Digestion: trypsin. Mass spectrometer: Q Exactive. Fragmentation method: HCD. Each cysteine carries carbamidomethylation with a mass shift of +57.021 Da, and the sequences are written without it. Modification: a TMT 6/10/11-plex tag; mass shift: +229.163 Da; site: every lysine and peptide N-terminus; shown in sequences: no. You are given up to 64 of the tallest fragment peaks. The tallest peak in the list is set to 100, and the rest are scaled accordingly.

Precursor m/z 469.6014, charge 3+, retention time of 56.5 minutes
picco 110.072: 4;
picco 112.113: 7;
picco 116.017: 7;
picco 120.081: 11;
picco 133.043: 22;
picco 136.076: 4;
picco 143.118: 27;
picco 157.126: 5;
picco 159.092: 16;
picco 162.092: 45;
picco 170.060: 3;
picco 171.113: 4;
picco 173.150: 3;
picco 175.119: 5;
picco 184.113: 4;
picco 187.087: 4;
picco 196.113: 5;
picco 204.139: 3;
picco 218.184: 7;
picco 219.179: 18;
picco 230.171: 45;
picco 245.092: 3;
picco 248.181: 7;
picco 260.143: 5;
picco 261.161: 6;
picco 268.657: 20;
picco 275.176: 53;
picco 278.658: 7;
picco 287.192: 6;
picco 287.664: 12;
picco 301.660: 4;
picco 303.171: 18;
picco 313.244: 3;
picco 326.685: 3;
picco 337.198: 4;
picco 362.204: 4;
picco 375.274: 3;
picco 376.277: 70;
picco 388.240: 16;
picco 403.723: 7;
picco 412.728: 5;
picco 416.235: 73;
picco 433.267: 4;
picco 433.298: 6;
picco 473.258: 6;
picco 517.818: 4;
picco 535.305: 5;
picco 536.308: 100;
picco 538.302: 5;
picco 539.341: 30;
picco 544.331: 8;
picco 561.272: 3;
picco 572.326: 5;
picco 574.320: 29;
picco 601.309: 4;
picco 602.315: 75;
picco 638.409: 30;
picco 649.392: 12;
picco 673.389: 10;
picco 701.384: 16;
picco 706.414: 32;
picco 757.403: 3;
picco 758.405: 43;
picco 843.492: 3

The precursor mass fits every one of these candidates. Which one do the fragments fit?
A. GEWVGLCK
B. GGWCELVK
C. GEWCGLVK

A, namely GEWVGLCK.

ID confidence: 0.99
Matched peaks:
* 133.043 = C(cam) immonium
* 143.118 = int(GL-CO)
* 159.092 = W immonium
* 171.113 = int(GL)
* 230.171 = intact tag
* 260.143 = y2-NH3 2+
* 268.657 = y2 2+
* 287.192 = b1
* 376.277 = y1
* 388.240 = a2
* 416.235 = b2
* 536.308 = y2
* 574.320 = a3
* 602.315 = b3
* 649.392 = y3
* 673.389 = a4
* 701.384 = b4
* 706.414 = y4
* 758.405 = b5